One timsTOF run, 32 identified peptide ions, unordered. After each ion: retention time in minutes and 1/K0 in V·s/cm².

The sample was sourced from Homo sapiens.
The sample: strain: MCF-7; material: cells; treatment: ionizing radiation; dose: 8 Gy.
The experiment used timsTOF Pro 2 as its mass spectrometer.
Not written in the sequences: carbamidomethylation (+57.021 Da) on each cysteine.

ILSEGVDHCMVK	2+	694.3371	15.2	1.026
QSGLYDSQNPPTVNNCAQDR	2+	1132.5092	19.6	1.219
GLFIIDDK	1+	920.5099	43.9	1.253
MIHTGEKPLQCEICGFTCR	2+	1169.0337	30.9	1.272
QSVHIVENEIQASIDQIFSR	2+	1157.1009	77.4	1.280
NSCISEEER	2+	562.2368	1.4	0.882
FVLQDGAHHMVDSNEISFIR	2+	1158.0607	49.3	1.350
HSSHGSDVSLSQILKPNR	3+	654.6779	19.2	0.953
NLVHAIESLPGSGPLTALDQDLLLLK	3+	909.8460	85.5	1.012
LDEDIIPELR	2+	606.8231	52.4	0.917
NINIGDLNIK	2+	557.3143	43.2	0.878
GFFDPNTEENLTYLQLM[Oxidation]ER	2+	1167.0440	69.3	1.256
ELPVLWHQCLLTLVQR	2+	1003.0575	74.5	1.215
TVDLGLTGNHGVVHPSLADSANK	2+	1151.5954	32.3	1.295
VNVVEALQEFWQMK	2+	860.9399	86.7	1.093
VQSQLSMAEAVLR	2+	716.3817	46.3	1.018
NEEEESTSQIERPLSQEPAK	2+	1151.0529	19.0	1.222
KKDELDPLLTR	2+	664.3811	17.1	0.980
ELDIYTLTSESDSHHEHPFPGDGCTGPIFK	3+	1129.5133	55.9	1.147
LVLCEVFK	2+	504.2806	45.6	0.860
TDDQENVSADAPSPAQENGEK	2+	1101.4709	12.1	1.179
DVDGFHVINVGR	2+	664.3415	37.2	0.961
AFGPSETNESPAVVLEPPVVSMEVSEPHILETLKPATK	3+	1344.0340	77.3	1.189
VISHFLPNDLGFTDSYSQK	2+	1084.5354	54.1	1.229
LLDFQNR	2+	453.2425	22.3	0.808
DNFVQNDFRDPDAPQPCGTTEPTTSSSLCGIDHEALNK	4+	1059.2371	47.3	1.124
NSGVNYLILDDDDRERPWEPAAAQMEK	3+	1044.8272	52.7	1.116
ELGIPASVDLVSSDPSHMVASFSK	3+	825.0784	71.9	0.993
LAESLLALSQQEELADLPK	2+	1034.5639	71.2	1.313
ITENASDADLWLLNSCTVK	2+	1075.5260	61.2	1.215
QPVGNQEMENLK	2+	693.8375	14.2	0.993
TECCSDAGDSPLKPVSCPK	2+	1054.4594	13.5	1.185